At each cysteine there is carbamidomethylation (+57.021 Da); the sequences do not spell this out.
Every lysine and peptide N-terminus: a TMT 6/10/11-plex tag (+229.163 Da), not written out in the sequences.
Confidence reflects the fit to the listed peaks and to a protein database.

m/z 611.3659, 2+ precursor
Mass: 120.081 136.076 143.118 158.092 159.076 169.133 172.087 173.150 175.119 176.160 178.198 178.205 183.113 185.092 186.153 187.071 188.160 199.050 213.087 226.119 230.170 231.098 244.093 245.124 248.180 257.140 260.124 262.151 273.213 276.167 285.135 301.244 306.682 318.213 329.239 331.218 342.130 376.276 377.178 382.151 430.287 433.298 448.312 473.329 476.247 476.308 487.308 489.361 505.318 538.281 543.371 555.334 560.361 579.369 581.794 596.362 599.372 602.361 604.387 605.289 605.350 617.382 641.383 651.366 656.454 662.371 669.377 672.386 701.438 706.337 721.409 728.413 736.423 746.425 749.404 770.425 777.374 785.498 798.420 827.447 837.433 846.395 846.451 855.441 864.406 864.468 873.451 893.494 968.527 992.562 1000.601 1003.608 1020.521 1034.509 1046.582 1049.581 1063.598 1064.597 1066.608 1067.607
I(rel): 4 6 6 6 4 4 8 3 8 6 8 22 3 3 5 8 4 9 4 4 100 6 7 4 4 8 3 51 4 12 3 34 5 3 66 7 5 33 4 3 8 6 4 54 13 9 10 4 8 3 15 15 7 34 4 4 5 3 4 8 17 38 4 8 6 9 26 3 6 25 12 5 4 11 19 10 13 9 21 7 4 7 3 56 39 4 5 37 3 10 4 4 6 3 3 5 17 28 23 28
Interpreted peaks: {"120.081": "immonium F", "230.170": "tag ion", "301.244": "a1", "329.239": "b1", "376.276": "y1", "448.312": "a2", "473.329": "y2", "476.308": "b2", "560.361": "y3", "599.372": "y4-H2O", "602.361": "parent-H2O²⁺", "605.350": "b3", "617.382": "y4", "662.371": "b4", "721.409": "a5", "728.413": "y5-H2O", "746.425": "y5", "749.404": "b5", "846.451": "b6", "893.494": "y6"}
Best candidate: VFEGSPK
Estimated confidence: 99%
Calculated mass: 1220.7171 Da
Explained intensity: 38%
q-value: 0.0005
Protein: Neutral cholesterol ester hydrolase 1 (Nceh1, Q8BLF1)
Position in protein: 94-100
Observed mass: 1220.717 Da
Order not shown by the fragments: none

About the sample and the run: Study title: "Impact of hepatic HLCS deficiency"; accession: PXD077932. Species: Mus musculus. Recorded for this sample: run type: fraction series; material: liver; genotype: Hlcs floxed; time: 24 h fasted; tmt mix: eGFP-injected control and iCre-injected Hlcs liver knockout; fraction: 6. The peptides result from digestion with trypsin. Acquired on Orbitrap Fusion Lumos with HCD.